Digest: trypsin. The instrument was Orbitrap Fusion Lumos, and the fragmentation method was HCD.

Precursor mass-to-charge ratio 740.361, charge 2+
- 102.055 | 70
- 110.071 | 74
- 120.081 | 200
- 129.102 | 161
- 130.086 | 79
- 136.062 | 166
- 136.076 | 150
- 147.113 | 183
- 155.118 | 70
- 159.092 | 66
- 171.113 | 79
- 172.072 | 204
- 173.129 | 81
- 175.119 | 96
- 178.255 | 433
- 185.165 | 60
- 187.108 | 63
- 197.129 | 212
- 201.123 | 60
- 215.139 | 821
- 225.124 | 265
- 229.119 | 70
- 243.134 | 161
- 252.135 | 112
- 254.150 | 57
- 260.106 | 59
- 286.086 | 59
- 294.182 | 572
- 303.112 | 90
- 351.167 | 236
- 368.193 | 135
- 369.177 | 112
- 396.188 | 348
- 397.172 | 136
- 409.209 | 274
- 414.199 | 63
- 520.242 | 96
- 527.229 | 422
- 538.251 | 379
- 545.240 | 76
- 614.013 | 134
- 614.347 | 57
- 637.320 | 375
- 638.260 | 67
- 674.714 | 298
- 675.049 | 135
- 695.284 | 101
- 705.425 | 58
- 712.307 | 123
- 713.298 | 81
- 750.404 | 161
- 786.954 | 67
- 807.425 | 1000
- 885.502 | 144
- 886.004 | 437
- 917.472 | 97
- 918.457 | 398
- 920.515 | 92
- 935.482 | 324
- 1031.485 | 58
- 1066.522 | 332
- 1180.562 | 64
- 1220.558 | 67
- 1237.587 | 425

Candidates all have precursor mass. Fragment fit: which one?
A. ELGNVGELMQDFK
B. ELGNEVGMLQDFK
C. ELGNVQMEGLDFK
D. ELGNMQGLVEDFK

Select D (ELGNMQGLVEDFK). Counting the matched b and y ions gives 8 for A, 8 for B, 8 for C and 14 for D.

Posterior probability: 99%
Annotation: {"102.055": "a_1", "120.081": "F immonium", "129.102": "y_1-H2O", "130.086": "y_1-NH3", "147.113": "y_1", "171.113": "int(LG)", "172.072": "int(GN)", "201.123": "int(VE-CO)", "215.139": "a_2", "225.124": "b_2-H2O", "229.119": "int(VE)", "243.134": "b_2", "260.106": "int(MQ)", "294.182": "y_2", "303.112": "int(GNM)", "396.188": "b_4-H2O", "397.172": "b_4-NH3", "409.209": "y_3", "414.199": "b_4", "520.242": "y_4-H2O", "527.229": "b_5-H2O", "538.251": "y_4", "545.240": "b_5", "637.320": "y_5", "712.307": "b_7-H2O", "713.298": "b_7-NH3", "750.404": "y_6", "807.425": "y_7", "917.472": "y_8-H2O", "918.457": "y_8-NH3", "935.482": "y_8", "1066.522": "y_9", "1180.562": "y_10", "1220.558": "y_11-NH3", "1237.587": "y_11"}